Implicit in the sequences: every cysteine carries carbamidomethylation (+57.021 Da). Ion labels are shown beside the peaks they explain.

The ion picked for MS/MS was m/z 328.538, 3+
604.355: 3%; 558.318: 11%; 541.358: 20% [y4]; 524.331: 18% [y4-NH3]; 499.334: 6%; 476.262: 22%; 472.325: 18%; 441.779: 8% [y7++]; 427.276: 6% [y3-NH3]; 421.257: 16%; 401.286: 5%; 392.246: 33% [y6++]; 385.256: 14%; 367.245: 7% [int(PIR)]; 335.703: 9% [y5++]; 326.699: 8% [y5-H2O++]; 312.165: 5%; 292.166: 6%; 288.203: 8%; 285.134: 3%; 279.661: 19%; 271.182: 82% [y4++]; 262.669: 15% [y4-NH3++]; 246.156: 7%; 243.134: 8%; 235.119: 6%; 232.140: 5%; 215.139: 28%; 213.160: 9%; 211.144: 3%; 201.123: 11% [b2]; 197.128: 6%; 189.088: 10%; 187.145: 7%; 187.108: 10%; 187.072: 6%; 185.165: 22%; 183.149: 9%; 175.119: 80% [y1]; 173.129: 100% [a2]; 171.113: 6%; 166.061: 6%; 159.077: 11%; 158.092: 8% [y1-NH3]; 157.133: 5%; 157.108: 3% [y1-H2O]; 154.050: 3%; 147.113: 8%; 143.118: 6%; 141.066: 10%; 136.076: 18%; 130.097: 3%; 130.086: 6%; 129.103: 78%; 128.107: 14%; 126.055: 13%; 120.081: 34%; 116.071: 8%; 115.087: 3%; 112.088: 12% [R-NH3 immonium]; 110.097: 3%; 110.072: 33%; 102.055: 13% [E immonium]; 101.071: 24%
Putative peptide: TVLEPIRR
How sure: 0.99
PTMs: none
Molecular formula: C43H78N14O12
From protein: Pyridine nucleotide-disulfide oxidoreductase (ndi-1, Q7RXQ5)
Observed mass: 982.592 Da
Order not shown by the fragments: P5-R7

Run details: Organism of origin: Neurospora crassa. Experimental condition: strain: FGSC 2489; genotype: wild type; medium: Vogel's salts, pre-grown on 2% sucrose; treatment: D-galacturonic acid + L-rhamnose; dose: 1 mM each; time: 2 minute. Proteins were cut into peptides with trypsin. The data come from Q Exactive.